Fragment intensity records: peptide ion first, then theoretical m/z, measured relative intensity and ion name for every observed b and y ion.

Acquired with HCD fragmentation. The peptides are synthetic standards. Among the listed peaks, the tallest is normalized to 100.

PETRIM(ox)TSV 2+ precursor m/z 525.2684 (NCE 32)
mz:372.689 ab:100 = b6++
mz:952.477 ab:94 = y8
mz:823.434 ab:92 = y7
mz:205.118 ab:71 = y2
mz:227.103 ab:66 = b2
mz:744.371 ab:61 = b6
mz:423.213 ab:56 = b7++
mz:484.251 ab:49 = b4
mz:466.729 ab:39 = b8++
mz:118.086 ab:35 = y1
mz:932.451 ab:32 = b8
mz:845.419 ab:31 = b7
mz:597.336 ab:25 = b5
mz:306.166 ab:12 = y3
mz:299.171 ab:9 = b5++
mz:722.387 ab:8 = y6
mz:242.629 ab:6 = b4++
mz:328.150 ab:4 = b3

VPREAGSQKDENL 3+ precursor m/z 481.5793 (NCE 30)
mz:656.318 ab:100 = b12++
mz:672.331 ab:94 = y12++
mz:599.297 ab:84 = b11++
mz:132.102 ab:46 = y1
mz:534.775 ab:46 = b10++
mz:825.421 ab:40 = b8
mz:482.272 ab:38 = b4
mz:610.331 ab:24 = b6
mz:618.309 ab:14 = y5
mz:697.363 ab:14 = b7
mz:553.309 ab:12 = b5
mz:477.262 ab:10 = b9++
mz:246.145 ab:6 = y2
mz:623.805 ab:6 = y11++
mz:197.128 ab:4 = b2
mz:277.158 ab:4 = b5++
mz:353.230 ab:4 = b3
mz:413.214 ab:4 = b8++
mz:953.516 ab:4 = b9

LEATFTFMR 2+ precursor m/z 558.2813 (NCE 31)
mz:873.429 ab:100 = y7
mz:243.134 ab:44 = b2
mz:802.392 ab:33 = y6
mz:701.344 ab:26 = y5
mz:1002.471 ab:23 = y8
mz:554.276 ab:19 = y4
mz:314.171 ab:8 = b3
mz:453.228 ab:7 = y3
mz:175.119 ab:6 = y1
mz:306.159 ab:2 = y2
mz:415.219 ab:2 = b4

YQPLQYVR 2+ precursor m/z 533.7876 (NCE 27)
mz:775.446 ab:100 = y6
mz:292.129 ab:29 = b2
mz:388.227 ab:22 = y6++
mz:565.309 ab:5 = y4
mz:437.251 ab:2 = y3
mz:678.393 ab:2 = y5
mz:175.119 ab:1 = y1

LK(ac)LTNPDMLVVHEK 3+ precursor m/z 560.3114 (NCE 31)
mz:284.197 ab:100 = b2
mz:612.372 ab:97 = b5
mz:611.351 ab:91 = y5
mz:724.435 ab:68 = y6
mz:512.283 ab:62 = y4
mz:413.214 ab:60 = y3
mz:855.476 ab:57 = y7
mz:1067.555 ab:44 = y9
mz:534.281 ab:40 = y9++
mz:397.281 ab:39 = b3
mz:824.451 ab:35 = b7
mz:970.503 ab:22 = y8
mz:498.329 ab:18 = b4
mz:147.113 ab:16 = y1
mz:955.492 ab:15 = b8
mz:591.303 ab:14 = y10++
mz:276.155 ab:13 = y2
mz:534.792 ab:12 = b9++
mz:412.729 ab:7 = b7++
mz:1181.598 ab:7 = y10
mz:1282.646 ab:6 = y11
mz:428.241 ab:5 = y7++
mz:362.721 ab:4 = y6++
mz:641.827 ab:4 = y11++
mz:1068.576 ab:4 = b9

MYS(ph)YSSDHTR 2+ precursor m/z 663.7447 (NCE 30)
mz:702.317 ab:100 = y6
mz:865.380 ab:68 = y7
mz:413.226 ab:48 = y3
mz:295.111 ab:33 = b2
mz:1032.378 ab:32 = y8
mz:462.109 ab:18 = b3
mz:276.167 ab:15 = y2
mz:175.119 ab:12 = y1
mz:528.253 ab:11 = y4
mz:516.693 ab:10 = y8++
mz:433.194 ab:8 = y7++
mz:598.224 ab:7 = y9++
mz:351.662 ab:5 = y6++
mz:1195.442 ab:2 = y9
mz:308.146 ab:1 = y5++